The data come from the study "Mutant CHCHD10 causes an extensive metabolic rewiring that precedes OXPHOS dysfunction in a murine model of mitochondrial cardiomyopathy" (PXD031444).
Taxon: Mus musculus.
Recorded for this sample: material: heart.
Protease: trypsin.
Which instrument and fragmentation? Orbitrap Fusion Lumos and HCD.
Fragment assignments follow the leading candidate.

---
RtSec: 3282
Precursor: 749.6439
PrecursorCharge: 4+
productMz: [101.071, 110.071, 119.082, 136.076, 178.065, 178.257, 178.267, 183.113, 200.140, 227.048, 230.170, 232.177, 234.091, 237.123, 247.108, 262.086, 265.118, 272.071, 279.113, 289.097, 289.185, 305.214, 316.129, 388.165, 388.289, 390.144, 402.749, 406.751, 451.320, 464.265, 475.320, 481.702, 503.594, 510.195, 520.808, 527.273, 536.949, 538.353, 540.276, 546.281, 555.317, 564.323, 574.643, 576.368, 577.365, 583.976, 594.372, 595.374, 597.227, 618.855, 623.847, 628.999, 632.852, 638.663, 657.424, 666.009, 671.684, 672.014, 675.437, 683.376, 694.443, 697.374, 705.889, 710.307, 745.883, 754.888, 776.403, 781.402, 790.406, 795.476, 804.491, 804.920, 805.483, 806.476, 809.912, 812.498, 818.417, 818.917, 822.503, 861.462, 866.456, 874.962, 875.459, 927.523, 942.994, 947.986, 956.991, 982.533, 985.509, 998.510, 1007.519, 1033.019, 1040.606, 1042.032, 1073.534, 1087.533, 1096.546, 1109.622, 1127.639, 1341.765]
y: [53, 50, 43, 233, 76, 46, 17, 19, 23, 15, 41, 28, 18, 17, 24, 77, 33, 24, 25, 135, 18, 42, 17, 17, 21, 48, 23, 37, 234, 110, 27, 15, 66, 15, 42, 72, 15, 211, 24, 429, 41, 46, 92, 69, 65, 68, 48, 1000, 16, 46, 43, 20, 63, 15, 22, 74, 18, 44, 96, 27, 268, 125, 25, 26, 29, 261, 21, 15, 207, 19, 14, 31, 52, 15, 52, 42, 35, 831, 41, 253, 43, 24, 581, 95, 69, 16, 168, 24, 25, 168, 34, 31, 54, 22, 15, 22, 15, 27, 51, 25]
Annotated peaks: 451.32: y_1 +K(+304.21), 538.35: y_2 +S, 595.37: y_3 +G, 694.44: y_4 +V, 822.50: y_5 +Q, 982.53: y_6 +C(+57.02), 475.32: b_2 +(+304.21)-GL, 576.37: b_3 +T, 675.44: b_4 +V, 812.50: b_5 +H, 406.75: b_5(2+), 927.52: b_6 +D, 464.27: b_6(2+), 1040.61: b_7 +L, 520.81: b_7(2+), 1127.64: b_8 +S, 564.32: b_8(2+), 632.85: b_9(2+) +H, 697.37: b_10(2+) +E, 754.89: b_11(2+) +D, 503.59: b_11(3+), 790.41: b_12(2+) +A, 527.27: b_12(3+), 818.92: b_13(2+) +G, 546.28: b_13(3+), 875.46: b_14(2+) +L, 583.98: b_14(3+), 956.99: b_15(2+) +Y, 1007.52: b_16(2+) +T, 672.01: b_16(3+), 1087.53: b_17(2+) +C(+57.02), 577.37: y_3-H2O, 289.19: y_3-H2O(2+), 804.49: y_5-H2O, 402.75: y_5-H2O(2+), 657.42: b_4-H2O, 1109.62: b_8-H2O, 555.32: b_8-H2O(2+), 623.85: b_9-H2O(2+), 745.88: b_11-H2O(2+), 781.40: b_12-H2O(2+), 809.91: b_13-H2O(2+), 866.46: b_14-H2O(2+), 947.99: b_15-H2O(2+), 998.51: b_16-H2O(2+), 234.09: internal TC(+57.02)-CO, 237.12: internal YT-CO, 247.11: internal YT-H2O, 262.09: internal TC(+57.02), 265.12: internal YT, 289.10: internal C(+57.02)Q, 388.17: internal C(+57.02)QV, 390.14: internal TC(+57.02)Q, 101.07: Q immonium, 110.07: H immonium, 136.08: Y immonium, 305.21: tag ion
Suggested sequence: (+304.21)-GLTVHDLSHEDAGLYTC(+57.02)QVGSK(+304.21)
Estimated confidence: 0.99
Mods: a TMTpro tag on the N-terminus, carbamidomethylation on C17 and a TMTpro tag on K22
Theoretical neutral mass: 2994.5366 Da
Precursor error: +3.3 ppm
Organism: Mus musculus
Precursor neutral mass: 2994.546 Da
Order taken from the database: G1-L2